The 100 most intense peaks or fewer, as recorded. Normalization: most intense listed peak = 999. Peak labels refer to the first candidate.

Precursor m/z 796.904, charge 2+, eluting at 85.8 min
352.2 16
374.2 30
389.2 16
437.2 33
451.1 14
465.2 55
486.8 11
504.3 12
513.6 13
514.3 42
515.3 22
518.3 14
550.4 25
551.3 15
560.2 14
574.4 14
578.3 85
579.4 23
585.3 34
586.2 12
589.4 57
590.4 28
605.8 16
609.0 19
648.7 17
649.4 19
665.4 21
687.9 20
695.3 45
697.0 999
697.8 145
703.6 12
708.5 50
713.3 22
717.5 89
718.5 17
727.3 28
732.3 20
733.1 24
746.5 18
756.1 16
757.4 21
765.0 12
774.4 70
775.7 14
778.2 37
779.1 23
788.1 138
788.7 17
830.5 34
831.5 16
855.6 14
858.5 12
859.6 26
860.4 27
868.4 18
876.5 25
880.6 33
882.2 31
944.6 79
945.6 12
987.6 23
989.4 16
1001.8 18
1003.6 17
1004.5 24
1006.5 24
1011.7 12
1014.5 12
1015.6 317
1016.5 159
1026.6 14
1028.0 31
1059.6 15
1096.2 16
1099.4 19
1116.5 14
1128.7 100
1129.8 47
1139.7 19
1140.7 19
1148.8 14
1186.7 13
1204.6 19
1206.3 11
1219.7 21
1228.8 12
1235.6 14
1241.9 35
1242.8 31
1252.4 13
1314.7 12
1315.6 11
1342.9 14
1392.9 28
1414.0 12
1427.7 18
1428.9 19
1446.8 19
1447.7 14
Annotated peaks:
| m/z | ion |
|---|---|
| 437.2 | a4 |
| 465.2 | b4 |
| 550.4 | a5 |
| 578.3 | b5 |
| 579.4 | b5 13C |
| 589.4 | y5 |
| 590.4 | y5 13C |
| 717.5 | y6 |
| 718.5 | y6 13C |
| 788.1 | prec-18^2 |
| 830.5 | y7 |
| 831.5 | y7 13C |
| 859.6 | b8-17 |
| 876.5 | b8 |
| 944.6 | y8 |
| 945.6 | y8 13C |
| 987.6 | b9-17 |
| 1004.5 | b9 |
| 1015.6 | y9 |
| 1016.5 | y9 13C |
| 1128.7 | y10 |
| 1129.8 | y10 13C |
| 1241.9 | y11 |
| 1242.8 | y11 13C |
Assignment: GM(ox)M(ox)LIANIQAELEK 99%
Modified residues: oxidation on M2 and oxidation on M3
Bond coverage: 7 of 13
From protein: Surfactin synthase subunit 2 (srfAB, Q04747)
Species: Bacillus subtilis

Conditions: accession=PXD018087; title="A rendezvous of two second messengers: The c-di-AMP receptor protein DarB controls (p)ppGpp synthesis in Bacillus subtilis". The sample derives from Bacillus subtilis subsp. subtilis str. 168. The sample: strain: 168; material: affinity pull-down eluate; extract: SDS-PAGE gel band, in-gel trypsin digest. The digestion used trypsin. Note that fragmentation was by CID. The fragment scans are low resolution (about ±0.5 m/z).